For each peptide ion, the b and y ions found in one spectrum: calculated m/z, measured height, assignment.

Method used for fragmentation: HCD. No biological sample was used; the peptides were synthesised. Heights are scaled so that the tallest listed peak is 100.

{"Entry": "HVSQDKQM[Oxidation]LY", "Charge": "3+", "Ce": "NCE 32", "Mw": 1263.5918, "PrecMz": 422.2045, "moz": [695.35,567.25,485.72,452.23,412.21,348.18,324.17,295.17,237.13,182.08], "i": [50,29,14,6,42,4,9,7,98,100], "ann": ["b6","b5","b8²⁺","b4","b7²⁺","b6²⁺","b3","y2","b2","y1"]}

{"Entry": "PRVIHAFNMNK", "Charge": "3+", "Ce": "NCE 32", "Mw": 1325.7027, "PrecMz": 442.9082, "moz": [935.52,861.40,821.48,724.34,674.41,653.31,603.37,590.81,533.78,506.24,468.26,466.31,431.21,411.24,392.20,353.23,337.71,302.19,261.16,254.16,147.11], "i": [5,1,6,17,16,15,31,3,13,16,100,63,3,25,8,12,54,88,19,14,26], "ann": ["b8","y7","b7","y6","b6","y5","b5","b10²⁺","b9²⁺","y4","b8²⁺","b4","y7²⁺","b7²⁺","y3","b3","b6²⁺","b5²⁺","y2","b2","y1"]}

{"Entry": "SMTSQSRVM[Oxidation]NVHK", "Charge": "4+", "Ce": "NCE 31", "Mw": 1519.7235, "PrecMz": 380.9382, "moz": [651.83,601.31,557.79,493.76,372.20,372.20,284.17,219.08,147.11], "i": [16,96,48,74,8,8,79,30,100], "ann": ["y11²⁺","y10²⁺","y9²⁺","y8²⁺","y9³⁺","y6²⁺","y2","b2","y1"]}

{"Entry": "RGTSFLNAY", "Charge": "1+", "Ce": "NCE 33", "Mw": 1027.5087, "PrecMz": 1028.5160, "moz": [847.44,776.40,662.36,549.28,402.21,367.16,315.18,214.13], "i": [100,73,57,37,36,25,17,17], "ann": ["b8","b7","b6","b5","b4","y3","b3","b2"]}

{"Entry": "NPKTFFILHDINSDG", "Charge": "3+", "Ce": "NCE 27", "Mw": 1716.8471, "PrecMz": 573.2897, "moz": [1213.64,1098.61,961.55,848.47,821.91,764.40,735.38,720.89,663.86,607.32,588.31,549.81,441.25,424.74,392.14,368.19,340.20,278.10,212.10,191.07], "i": [2,2,8,13,16,41,35,100,92,88,12,10,5,4,2,11,6,10,3,39], "ann": ["b10","b9","b8","b7","b14²⁺","b13²⁺","b6","b12²⁺","b11²⁺","b10²⁺","b5","b9²⁺","b4","b7²⁺","y4","b6²⁺","b3","y3","b2","y2"]}